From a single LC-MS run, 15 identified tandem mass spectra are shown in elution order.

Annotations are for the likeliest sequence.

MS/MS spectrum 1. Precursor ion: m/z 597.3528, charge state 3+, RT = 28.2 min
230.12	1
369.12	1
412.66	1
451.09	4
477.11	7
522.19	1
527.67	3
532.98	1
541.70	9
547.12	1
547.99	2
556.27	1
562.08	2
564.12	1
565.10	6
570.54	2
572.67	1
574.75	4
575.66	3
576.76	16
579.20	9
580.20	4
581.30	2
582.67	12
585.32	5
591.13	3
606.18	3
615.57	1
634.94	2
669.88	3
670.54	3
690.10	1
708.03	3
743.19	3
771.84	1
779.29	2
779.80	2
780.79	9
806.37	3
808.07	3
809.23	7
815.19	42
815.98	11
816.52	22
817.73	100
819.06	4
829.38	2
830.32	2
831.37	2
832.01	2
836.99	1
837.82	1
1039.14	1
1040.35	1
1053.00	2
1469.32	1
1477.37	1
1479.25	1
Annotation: 451.09 = y1 | 579.20 = y3 | 527.67 = y7++ | 477.11 = b3++ | 541.70 = b4++ | 606.18 = b5++ | 634.94 = b6++ | 670.54 = b7++ | 562.08 = y3-NH3 | 806.37 = b2-H2O | 591.13 = p-H2O+++ | 580.20 = y3 isotope
What it could be: {"(+304.21)-K(+304.21)SEEEGAK(+304.21)": 0.90}
Mods: a TMTpro tag on the N-terminus, a TMTpro tag on K1 and a TMTpro tag on K8
Formula: C59[13C]21H135N13[15N]6O25
Bond coverage: 6 of 7
Order taken from the database: S2-E3

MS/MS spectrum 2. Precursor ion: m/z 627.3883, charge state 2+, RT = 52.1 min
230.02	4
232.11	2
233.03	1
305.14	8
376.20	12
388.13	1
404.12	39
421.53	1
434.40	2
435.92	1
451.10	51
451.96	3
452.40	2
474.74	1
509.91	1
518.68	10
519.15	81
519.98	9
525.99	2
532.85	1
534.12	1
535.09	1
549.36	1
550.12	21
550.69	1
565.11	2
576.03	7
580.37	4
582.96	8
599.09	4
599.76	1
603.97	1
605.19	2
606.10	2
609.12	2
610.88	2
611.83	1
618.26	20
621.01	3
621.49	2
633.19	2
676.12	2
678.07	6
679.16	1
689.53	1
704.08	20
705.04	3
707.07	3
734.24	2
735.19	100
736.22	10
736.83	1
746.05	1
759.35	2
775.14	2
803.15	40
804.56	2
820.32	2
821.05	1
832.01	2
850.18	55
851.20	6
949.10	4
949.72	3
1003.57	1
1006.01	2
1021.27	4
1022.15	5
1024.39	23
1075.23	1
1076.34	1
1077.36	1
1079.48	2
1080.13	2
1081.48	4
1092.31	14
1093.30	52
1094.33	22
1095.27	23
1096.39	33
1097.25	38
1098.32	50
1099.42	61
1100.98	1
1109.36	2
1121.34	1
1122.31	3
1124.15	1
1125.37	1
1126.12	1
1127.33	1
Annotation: 451.10 = y1 | 550.12 = y2 | 621.01 = y3 | 678.07 = y4 | 735.19 = y5 | 850.18 = y6 | 404.12 = b1 | 519.15 = b2 | 576.03 = b3 | 633.19 = b4 | 704.08 = b5 | 803.15 = b6 | 376.20 = a1 | 605.19 = a4 | 775.14 = a6 | 618.26 = p-H2O++ | 451.96 = y1 isotope | 519.98 = b2 isotope | 679.16 = y4 isotope | 705.04 = b5 isotope | 736.22 = y5 isotope | 851.20 = y6 isotope
What it could be: {"(+304.21)-VDGGAVK(+304.21)": 0.99}
Mods: a TMTpro tag on the N-terminus and a TMTpro tag on K7
Formula: C43[13C]14H98N10[15N]4O16
Bond coverage: 6 of 6
Order taken from the database: none

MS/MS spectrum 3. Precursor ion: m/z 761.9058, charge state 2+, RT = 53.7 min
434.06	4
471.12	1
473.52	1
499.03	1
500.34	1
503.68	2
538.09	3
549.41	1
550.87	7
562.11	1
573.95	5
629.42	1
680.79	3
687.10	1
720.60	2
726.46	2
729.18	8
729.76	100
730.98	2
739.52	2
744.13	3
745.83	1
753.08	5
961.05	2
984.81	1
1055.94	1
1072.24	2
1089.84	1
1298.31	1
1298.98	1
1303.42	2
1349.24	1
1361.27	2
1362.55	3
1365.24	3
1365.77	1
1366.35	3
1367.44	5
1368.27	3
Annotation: 538.09 = y2 | 1072.24 = b6
What it could be: {"(+304.21)-EQFM(+15.99)ESK(+304.21)": 0.90}
Mods: a TMTpro tag on the N-terminus, oxidation on M4 and a TMTpro tag on K7
Formula: C54[13C]14H109N11[15N]4O21S
Bond coverage: 2 of 6
Order taken from the database: E1-E5

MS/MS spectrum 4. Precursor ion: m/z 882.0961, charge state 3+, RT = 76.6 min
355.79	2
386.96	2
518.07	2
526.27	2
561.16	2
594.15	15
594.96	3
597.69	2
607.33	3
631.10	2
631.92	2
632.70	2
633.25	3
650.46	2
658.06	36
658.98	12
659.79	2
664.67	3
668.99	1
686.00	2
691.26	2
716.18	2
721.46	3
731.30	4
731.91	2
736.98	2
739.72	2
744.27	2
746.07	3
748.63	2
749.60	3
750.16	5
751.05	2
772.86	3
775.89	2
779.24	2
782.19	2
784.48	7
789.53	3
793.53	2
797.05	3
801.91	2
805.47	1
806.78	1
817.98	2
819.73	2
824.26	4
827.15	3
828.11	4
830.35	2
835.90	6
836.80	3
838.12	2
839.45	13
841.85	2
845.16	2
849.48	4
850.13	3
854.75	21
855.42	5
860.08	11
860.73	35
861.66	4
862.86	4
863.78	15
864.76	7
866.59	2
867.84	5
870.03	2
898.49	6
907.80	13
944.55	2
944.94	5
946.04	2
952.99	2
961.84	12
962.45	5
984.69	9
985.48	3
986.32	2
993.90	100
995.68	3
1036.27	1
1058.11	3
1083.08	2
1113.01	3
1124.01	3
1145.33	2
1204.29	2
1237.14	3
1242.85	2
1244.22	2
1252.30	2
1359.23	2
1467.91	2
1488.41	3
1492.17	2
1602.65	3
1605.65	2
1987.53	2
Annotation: 658.06 = y6 | 830.35 = y8 | 907.80 = b14++ | 993.90 = b16++
What it could be: {"(+304.21)-NVLIEM(+15.99)HGNNGSIDGDPPAAM(+15.99)R": 0.99}
Mods: a TMTpro tag on the N-terminus, oxidation on M6 and oxidation on M21
Formula: C103[13C]7H179N31[15N]2O38S2
Bond coverage: 2 of 21
Order taken from the database: N1-D14, G15-D16, P17-R22

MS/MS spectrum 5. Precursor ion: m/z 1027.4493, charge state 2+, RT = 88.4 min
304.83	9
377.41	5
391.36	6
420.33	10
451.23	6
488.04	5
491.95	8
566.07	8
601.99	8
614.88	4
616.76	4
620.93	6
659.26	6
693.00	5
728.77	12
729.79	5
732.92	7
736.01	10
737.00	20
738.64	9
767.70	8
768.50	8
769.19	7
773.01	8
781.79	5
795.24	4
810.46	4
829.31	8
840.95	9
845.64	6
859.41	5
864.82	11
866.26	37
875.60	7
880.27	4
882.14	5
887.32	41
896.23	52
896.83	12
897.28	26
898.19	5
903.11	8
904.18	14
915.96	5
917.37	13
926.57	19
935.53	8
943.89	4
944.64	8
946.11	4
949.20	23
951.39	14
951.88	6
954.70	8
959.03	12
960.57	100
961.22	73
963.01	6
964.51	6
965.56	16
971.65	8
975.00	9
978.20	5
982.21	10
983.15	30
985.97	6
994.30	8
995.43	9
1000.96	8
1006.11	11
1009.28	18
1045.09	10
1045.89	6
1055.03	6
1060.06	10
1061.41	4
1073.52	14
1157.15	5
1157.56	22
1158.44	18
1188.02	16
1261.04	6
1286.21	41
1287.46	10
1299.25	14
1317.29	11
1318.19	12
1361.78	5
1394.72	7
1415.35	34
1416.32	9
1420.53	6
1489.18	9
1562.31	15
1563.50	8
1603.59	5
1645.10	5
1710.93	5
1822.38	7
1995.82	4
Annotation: 491.95 = y4 | 896.83 = y7 | 1060.06 = y8 | 1188.02 = y9 | 1317.29 = y10 | 1489.18 = y12 | 737.00 = b4 | 866.26 = b5 | 994.30 = b6 | 1157.15 = b7 | 1286.21 = b8 | 1415.35 = b9 | 1562.31 = b10 | 620.93 = y5-H2O | 1299.25 = y10-H2O | 1416.32 = b9 isotope | 1563.50 = b10 isotope
What it could be: {"(+304.21)-LM(+15.99)TAEQYEEM(+15.99)TQED": 0.99}
Mods: a TMTpro tag on the N-terminus, oxidation on M2 and oxidation on M10
Formula: C78[13C]7H133N17[15N]2O35S2
Bond coverage: 8 of 13
Order taken from the database: L1-M2, T3-A4, T11-D14

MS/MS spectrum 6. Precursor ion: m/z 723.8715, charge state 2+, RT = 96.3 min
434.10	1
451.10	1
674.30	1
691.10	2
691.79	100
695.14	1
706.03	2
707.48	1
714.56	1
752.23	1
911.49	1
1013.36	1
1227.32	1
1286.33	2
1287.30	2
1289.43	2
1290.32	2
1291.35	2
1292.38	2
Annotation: no ion series assigned
What it could be: {"(+304.21)-EM(+15.99)NPFLGYR": 0.90}
Mods: a TMTpro tag on the N-terminus and oxidation on M2
Formula: C59[13C]7H100N14[15N]2O18S
Bond coverage: 0 of 8
Order taken from the database: E1-R9

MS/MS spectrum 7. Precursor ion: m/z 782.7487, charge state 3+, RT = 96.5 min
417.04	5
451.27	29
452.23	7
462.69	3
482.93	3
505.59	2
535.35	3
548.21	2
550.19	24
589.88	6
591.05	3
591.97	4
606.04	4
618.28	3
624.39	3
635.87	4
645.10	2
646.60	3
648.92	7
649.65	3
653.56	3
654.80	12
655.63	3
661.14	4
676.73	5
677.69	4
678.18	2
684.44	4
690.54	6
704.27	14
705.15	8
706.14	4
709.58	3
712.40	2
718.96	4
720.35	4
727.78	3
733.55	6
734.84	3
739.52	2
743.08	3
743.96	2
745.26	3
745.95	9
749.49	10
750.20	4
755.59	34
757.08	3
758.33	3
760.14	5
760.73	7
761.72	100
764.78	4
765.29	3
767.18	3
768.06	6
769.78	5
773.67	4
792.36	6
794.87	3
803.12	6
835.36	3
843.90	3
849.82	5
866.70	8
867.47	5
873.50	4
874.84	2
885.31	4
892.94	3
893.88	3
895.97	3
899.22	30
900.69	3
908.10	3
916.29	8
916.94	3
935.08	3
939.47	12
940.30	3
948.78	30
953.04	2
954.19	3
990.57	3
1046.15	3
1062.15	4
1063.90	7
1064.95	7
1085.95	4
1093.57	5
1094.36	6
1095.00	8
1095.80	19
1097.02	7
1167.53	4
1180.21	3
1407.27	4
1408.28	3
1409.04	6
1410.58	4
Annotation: 451.27 = y1 | 550.19 = y2 | 792.36 = y4 | 939.47 = y5 | 1167.53 = y7 | 654.80 = b8++ | 704.27 = b9++ | 899.22 = b12++ | 948.78 = b13++ | 452.23 = y1 isotope | 940.30 = y5 isotope
What it could be: {"(+304.21)-RQENFAEEVM(+15.99)NQVK(+304.21)": 0.99}
Mods: a TMTpro tag on the N-terminus, oxidation on M10 and a TMTpro tag on K14
Formula: C88[13C]14H166N24[15N]4O32S
Bond coverage: 6 of 13
Order taken from the database: R1-E7, N11-Q12

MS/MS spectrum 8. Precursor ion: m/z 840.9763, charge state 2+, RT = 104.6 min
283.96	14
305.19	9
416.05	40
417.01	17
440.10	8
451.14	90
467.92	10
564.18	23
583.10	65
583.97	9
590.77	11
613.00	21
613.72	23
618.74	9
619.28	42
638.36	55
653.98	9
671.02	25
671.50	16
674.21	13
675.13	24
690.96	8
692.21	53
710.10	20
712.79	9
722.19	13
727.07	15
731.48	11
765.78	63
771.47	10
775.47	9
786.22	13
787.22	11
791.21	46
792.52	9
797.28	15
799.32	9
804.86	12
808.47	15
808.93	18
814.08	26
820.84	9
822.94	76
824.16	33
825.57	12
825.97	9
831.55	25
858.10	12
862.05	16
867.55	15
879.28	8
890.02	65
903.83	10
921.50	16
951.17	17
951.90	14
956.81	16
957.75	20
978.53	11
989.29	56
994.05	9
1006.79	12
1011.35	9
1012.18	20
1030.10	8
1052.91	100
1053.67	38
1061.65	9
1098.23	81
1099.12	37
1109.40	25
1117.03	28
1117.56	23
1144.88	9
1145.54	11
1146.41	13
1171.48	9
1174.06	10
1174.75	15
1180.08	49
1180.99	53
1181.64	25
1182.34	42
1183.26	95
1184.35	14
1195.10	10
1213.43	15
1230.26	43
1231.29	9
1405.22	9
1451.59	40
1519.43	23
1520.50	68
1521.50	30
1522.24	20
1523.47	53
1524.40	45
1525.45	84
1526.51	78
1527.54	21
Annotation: 451.14 = y1 | 564.18 = y2 | 692.21 = y3 | 791.21 = y4 | 1011.35 = y6 | 1098.23 = y7 | 1213.43 = y8 | 467.92 = b1 | 583.10 = b2 | 727.07 = b4 | 890.02 = b5 | 989.29 = b6 | 1230.26 = b8 | 674.21 = y3-H2O | 675.13 = y3-NH3 | 440.10 = a1 | 583.97 = b2 isotope | 1099.12 = y7 isotope | 1231.29 = b8 isotope
What it could be: {"(+304.21)-YDSGYVQLK(+304.21)": 0.99}
Mods: a TMTpro tag on the N-terminus and a TMTpro tag on K9
Formula: C65[13C]14H123N13[15N]4O22
Bond coverage: 8 of 8
Order taken from the database: none

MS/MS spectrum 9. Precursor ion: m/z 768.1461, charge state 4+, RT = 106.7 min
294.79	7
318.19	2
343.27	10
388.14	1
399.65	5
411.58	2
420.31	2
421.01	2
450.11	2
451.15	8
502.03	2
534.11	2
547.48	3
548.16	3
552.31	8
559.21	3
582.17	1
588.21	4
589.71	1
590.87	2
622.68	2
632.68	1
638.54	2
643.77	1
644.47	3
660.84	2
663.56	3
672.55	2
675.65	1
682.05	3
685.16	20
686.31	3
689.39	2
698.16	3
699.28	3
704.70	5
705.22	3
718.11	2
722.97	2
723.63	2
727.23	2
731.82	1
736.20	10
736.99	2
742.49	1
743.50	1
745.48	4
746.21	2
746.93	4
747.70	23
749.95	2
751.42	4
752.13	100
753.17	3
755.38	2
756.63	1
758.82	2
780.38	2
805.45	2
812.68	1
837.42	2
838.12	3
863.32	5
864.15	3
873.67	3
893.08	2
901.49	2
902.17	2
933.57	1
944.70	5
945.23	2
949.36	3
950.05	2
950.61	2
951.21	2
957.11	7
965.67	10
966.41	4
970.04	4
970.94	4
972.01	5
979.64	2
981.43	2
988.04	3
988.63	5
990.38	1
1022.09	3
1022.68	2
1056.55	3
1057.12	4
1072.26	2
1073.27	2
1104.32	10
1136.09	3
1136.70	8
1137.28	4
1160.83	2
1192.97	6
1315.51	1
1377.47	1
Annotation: 451.15 = y1 | 588.21 = y2 | 685.16 = y3 | 343.27 = y3++ | 863.32 = y12++ | 1057.12 = y15++ | 965.67 = b14++ | 1136.70 = b17++ | 1192.97 = b18++ | 747.70 = y10-NH3++ | 686.31 = y3 isotope
What it could be: {"(+304.21)-GM(+15.99)M(+15.99)TTVHSYTNDQQILDLPHK(+304.21)": 0.99}
Mods: a TMTpro tag on the N-terminus, oxidation on M2, oxidation on M3 and a TMTpro tag on K21
Formula: C120[13C]14H215N31[15N]4O42S2
Bond coverage: 7 of 20
Order taken from the database: G1-V6, H7-Y9, T10-Q14, I15-D17

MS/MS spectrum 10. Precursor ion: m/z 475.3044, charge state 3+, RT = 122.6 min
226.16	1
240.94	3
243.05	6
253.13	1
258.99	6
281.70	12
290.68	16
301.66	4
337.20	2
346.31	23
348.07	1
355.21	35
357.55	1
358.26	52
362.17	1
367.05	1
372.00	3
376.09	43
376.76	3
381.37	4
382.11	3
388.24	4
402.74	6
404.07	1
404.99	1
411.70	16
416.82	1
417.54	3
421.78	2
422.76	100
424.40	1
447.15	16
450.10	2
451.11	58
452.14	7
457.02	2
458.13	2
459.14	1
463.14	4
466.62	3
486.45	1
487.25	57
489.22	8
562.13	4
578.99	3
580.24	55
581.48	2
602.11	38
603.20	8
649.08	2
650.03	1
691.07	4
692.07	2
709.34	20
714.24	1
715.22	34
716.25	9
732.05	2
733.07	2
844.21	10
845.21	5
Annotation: 451.11 = y1 | 580.24 = y2 | 290.68 = y2++ | 709.34 = y3 | 355.21 = y3++ | 411.70 = y4++ | 376.09 = b1 | 489.22 = b2 | 602.11 = b3 | 715.22 = b4 | 358.26 = b4++ | 844.21 = b5 | 422.76 = b5++ | 487.25 = b6++ | 562.13 = y2-H2O | 452.14 = y1 isotope | 603.20 = b3 isotope | 716.25 = b4 isotope | 845.21 = b5 isotope
What it could be: {"(+304.21)-AILLEEK(+304.21)": 0.99}
Mods: a TMTpro tag on the N-terminus and a TMTpro tag on K7
Formula: C53[13C]14H116N10[15N]4O18
Bond coverage: 6 of 6
Order taken from the database: none

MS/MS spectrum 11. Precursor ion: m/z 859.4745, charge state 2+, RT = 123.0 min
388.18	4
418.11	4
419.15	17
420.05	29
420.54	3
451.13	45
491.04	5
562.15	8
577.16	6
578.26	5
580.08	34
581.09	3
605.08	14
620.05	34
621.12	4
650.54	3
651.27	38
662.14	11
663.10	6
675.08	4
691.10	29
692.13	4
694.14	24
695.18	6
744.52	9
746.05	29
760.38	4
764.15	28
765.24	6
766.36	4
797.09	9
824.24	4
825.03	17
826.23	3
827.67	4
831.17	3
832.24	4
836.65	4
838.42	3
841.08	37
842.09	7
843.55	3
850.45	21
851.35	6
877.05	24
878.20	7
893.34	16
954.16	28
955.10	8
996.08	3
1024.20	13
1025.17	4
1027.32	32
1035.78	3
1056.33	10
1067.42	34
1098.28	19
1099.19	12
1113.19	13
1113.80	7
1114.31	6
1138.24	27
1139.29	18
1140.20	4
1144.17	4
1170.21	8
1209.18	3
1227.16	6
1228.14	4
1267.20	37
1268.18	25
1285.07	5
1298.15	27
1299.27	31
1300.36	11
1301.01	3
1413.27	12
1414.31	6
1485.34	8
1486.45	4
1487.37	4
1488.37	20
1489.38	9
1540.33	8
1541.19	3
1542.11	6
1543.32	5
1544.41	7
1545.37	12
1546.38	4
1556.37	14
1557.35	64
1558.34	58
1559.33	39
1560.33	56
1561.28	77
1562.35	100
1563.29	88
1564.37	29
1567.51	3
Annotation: 451.13 = y1 | 580.08 = y2 | 651.27 = y3 | 764.15 = y4 | 893.34 = y5 | 1056.33 = y6 | 1113.19 = y7 | 1299.27 = y8 | 419.15 = b1 | 605.08 = b2 | 662.14 = b3 | 825.03 = b4 | 954.16 = b5 | 1067.42 = b6 | 1138.24 = b7 | 1267.20 = b8 | 562.15 = y2-H2O | 577.16 = a2 | 850.45 = p-H2O++ | 581.09 = y2 isotope | 663.10 = b3 isotope | 765.24 = y4 isotope | 955.10 = b5 isotope | 1139.29 = b7 isotope | 1268.18 = b8 isotope | 1300.36 = y8 isotope
What it could be: {"(+304.21)-NWGYELAEK(+304.21)": 0.99}
Mods: a TMTpro tag on the N-terminus and a TMTpro tag on K9
Formula: C67[13C]14H122N14[15N]4O22
Bond coverage: 8 of 8
Order taken from the database: none

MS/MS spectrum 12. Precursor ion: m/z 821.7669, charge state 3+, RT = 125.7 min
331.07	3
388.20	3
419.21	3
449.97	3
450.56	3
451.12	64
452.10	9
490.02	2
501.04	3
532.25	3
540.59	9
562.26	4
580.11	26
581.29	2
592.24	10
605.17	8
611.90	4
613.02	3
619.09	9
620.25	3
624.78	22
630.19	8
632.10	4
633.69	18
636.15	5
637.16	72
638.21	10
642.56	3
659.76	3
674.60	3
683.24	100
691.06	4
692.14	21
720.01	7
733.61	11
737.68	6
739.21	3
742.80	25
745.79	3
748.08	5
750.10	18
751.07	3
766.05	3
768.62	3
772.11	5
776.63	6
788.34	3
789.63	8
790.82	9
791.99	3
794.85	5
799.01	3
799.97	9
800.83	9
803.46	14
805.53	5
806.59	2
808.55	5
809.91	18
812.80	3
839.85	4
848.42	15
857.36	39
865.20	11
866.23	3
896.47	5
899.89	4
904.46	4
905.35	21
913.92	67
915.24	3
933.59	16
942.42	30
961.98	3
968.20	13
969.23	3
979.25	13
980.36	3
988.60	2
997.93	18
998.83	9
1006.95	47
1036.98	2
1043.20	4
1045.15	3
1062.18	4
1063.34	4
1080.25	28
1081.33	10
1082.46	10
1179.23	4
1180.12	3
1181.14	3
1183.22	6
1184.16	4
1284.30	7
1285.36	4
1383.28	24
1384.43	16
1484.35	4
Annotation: 451.12 = y1 | 580.11 = y2 | 637.16 = y3 | 750.10 = y4 | 865.20 = y5 | 1080.25 = y7 | 540.59 = y7++ | 605.17 = b3 | 720.01 = b4 | 968.20 = b6 | 1183.22 = b8 | 592.24 = b8++ | 1284.30 = b9 | 1383.28 = b10 | 1484.35 = b11 | 742.80 = b11++ | 799.97 = b12++ | 857.36 = b13++ | 913.92 = b14++ | 942.42 = b15++ | 1006.95 = b16++ | 619.09 = y3-H2O | 1063.34 = y7-NH3 | 633.69 = b9-H2O++ | 683.24 = b10-H2O++ | 733.61 = b11-H2O++ | 790.82 = b12-H2O++ | 997.93 = b16-H2O++ | 692.14 = b10++ or a4 | 979.25 = y6 or y15++ | 452.10 = y1 isotope | 581.29 = y2 isotope | 620.25 = y3-H2O isotope | 638.21 = y3 isotope | 751.07 = y4 isotope | 866.23 = y5 isotope | 969.23 = b6 isotope | 1081.33 = y7 isotope | 1184.16 = b8 isotope | 1285.36 = b9 isotope | 1384.43 = b10 isotope
What it could be: {"(+304.21)-NSVDTFNTTVTNDLGEK(+304.21)": 0.99}
Mods: a TMTpro tag on the N-terminus and a TMTpro tag on K17
Formula: C93[13C]14H173N23[15N]4O38
Bond coverage: 12 of 16
Order taken from the database: N1-V3, T5-F6, N7-T8

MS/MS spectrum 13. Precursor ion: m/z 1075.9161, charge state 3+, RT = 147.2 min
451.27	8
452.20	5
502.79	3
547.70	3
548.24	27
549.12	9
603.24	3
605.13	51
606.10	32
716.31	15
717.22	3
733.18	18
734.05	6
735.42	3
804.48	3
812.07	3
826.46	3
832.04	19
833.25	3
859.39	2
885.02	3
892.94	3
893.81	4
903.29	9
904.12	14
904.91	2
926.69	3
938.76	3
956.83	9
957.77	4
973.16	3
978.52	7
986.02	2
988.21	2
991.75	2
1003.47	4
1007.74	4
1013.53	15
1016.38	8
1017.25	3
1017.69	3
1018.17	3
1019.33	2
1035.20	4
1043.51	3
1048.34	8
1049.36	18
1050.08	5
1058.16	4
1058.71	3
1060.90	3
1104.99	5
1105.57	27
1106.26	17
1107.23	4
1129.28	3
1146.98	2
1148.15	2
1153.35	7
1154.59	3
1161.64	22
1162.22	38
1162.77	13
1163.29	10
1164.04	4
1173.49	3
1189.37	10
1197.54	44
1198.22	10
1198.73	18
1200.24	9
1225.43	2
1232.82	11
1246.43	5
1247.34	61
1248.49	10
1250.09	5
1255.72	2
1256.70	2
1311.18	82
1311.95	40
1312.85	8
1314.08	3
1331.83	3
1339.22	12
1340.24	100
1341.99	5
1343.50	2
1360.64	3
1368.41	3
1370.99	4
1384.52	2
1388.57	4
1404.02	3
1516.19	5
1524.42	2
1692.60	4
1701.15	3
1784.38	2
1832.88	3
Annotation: 451.27 = y1 | 548.24 = y2 | 605.13 = y3 | 733.18 = y4 | 832.04 = y5 | 903.29 = y6 | 1016.38 = y7 | 1225.43 = b9 | 892.94 = b14++ | 956.83 = b15++ | 1013.53 = b16++ | 1105.57 = b18++ | 1162.22 = b19++ | 1197.54 = b20++ | 1247.34 = b21++ | 1311.18 = b22++ | 1339.22 = b23++ | 716.31 = y4-NH3 | 549.12 = y2 isotope | 717.22 = y4-NH3 isotope | 734.05 = y4 isotope | 1017.25 = y7 isotope
What it could be: {"(+304.21)-EHAAGDVQIDNQSDQIALLAVQGPK(+304.21)": 0.99}
Mods: a TMTpro tag on the N-terminus and a TMTpro tag on K25
Formula: C127[13C]14H231N35[15N]4O46
Bond coverage: 11 of 24
Order taken from the database: E1-I9, D10-D14, A17-L18

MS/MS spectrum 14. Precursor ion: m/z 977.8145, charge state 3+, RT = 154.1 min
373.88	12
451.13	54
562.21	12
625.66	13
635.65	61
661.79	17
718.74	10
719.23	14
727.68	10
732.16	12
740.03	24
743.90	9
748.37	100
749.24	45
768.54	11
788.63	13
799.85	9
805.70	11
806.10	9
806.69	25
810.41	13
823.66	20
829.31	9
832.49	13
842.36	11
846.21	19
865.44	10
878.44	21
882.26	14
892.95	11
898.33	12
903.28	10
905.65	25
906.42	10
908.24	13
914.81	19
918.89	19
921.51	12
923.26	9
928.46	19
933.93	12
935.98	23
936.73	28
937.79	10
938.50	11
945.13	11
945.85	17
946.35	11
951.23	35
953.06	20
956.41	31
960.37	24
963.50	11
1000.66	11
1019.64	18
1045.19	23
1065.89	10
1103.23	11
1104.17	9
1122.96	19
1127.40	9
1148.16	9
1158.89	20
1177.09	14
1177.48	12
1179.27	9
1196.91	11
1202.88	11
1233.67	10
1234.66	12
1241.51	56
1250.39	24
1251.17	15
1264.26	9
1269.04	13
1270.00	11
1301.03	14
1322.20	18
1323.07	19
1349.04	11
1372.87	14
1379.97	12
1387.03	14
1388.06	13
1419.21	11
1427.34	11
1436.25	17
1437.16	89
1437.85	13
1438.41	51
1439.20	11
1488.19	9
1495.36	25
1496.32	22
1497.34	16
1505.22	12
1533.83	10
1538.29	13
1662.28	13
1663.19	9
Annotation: 451.13 = y1 | 635.65 = y7++ | 748.37 = y9++ | 806.10 = y10++ | 1533.83 = b11 | 905.65 = b13++ | 1177.09 = b17++ | 1241.51 = b18++
What it could be: {"(+304.21)-IAELDEQM(+15.99)ADPEFWNDQQK(+304.21)": 0.99}
Mods: a TMTpro tag on the N-terminus, oxidation on M8 and a TMTpro tag on K19
Formula: C116[13C]14H197N27[15N]4O43S
Bond coverage: 7 of 18
Order taken from the database: I1-A9, W14-Q17

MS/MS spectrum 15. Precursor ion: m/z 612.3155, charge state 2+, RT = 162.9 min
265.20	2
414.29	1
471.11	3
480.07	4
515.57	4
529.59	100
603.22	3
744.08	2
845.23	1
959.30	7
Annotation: 265.20 = y2 | 480.07 = y4 | 744.08 = b3 | 845.23 = b4 | 959.30 = b5 | 603.22 = p-H2O++
What it could be: {"(+304.21)-EYFTNVF": 0.90}
Mods: a TMTpro tag on the N-terminus
Formula: C53[13C]7H83N9[15N]2O16
Bond coverage: 3 of 6
Order taken from the database: E1-F3, V6-F7

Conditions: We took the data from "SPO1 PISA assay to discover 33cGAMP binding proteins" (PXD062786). Organism(s): Bacillus phage SPO1. Sample details: material: phage-infected cell lysate; extract: soluble protein after heat treatment (PISA); multiplexed conditions: buffer control, 3′3′-cGAMP 200 µM, 3′3′-cGG 200 µM; heat gradient 48–58 °C. For digestion, trypsin was used. Acquired on Orbitrap Eclipse with CID. Fragments were measured at unit resolution, so match them within 0.5 m/z.